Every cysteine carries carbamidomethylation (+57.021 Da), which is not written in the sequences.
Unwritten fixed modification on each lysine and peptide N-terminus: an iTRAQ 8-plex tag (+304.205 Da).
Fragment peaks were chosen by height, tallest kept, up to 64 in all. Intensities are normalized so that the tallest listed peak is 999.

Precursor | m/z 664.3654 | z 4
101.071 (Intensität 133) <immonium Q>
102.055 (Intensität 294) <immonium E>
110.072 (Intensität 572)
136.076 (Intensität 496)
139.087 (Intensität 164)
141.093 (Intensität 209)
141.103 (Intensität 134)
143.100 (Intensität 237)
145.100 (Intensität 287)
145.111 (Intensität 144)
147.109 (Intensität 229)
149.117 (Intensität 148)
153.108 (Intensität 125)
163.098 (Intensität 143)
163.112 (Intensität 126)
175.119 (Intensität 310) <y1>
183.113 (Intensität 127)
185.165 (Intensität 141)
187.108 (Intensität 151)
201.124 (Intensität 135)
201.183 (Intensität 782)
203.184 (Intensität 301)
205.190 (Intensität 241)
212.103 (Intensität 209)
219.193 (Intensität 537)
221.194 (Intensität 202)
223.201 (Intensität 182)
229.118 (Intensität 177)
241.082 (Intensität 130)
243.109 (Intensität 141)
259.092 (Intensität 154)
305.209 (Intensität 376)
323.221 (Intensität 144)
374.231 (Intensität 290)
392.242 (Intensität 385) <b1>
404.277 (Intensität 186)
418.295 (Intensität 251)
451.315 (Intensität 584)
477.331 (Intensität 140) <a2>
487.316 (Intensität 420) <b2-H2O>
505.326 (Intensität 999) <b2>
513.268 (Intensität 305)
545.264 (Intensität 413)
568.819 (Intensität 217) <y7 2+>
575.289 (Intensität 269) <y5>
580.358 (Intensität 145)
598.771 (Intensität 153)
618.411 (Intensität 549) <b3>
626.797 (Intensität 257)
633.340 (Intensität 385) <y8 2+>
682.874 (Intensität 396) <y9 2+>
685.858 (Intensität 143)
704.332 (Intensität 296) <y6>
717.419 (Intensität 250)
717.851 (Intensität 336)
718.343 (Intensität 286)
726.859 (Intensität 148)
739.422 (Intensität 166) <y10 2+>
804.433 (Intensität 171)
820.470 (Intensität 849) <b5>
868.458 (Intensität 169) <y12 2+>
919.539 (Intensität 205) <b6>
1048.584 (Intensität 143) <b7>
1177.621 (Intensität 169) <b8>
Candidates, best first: {"SLLSDVEELVEKENQASR": "99%"}
Calculated monoisotopic mass: 2653.4384 Da | Mass error: -2.2 ppm | Intensity explained: 37% | Bond coverage: 13 of 17 | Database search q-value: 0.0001 | Protein match: Laminin subunit alpha-4 (LAMA4, Q16363) | Neutral mass: 2653.432 Da | Order not fixed by the main ion series: S4-D5, N14-S17

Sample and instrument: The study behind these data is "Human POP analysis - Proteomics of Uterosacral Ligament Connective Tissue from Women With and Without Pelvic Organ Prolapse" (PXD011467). The sample material stems from Homo sapiens. Peptides were produced with trypsin as the protease. Acquired on Q Exactive.